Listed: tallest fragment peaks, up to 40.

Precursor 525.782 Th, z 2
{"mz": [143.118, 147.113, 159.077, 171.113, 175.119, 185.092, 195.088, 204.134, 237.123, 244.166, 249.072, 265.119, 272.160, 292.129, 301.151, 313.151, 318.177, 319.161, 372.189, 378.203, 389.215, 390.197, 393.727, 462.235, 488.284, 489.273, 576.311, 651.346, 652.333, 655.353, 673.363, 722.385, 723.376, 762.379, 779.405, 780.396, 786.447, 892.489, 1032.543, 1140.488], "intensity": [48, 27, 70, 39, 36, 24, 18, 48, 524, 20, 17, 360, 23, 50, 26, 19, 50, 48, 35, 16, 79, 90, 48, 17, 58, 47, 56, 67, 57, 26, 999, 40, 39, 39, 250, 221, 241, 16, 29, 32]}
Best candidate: TGIGAYVANGK
ID confidence: very strong, 99%
Chemical formula: C46H75N13O15
Intensity explained: 23%
Bond coverage: 9 of 10
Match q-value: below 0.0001
Precursor neutral mass: 1049.549 Da
What each peak is: 779.41 = y8 | 389.22 = y4 | 159.08 = b2 | 651.35 = y6 | 488.28 = y5 | 318.18 = y3 | 292.13 = internal GAY | 204.13 = y2 | 722.39 = y7 | 762.38 = y8-NH3 | 372.19 = y4-NH3 | 147.11 = y1 | 301.15 = y3-NH3 | 272.16 = b3 | 244.17 = a3 | 892.49 = y9

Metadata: Taxon: Mus musculus. Recorded for this sample: material: RNA pull-down eluate from differentiated neuronal cell lysate; extract: desthiobiotinylated RNA affinity purification. The proteins underwent trypsin digestion. The spectra were recorded on Q Exactive HF. Fragment peaks have been charge-reduced to 1+ wherever their charge could be determined.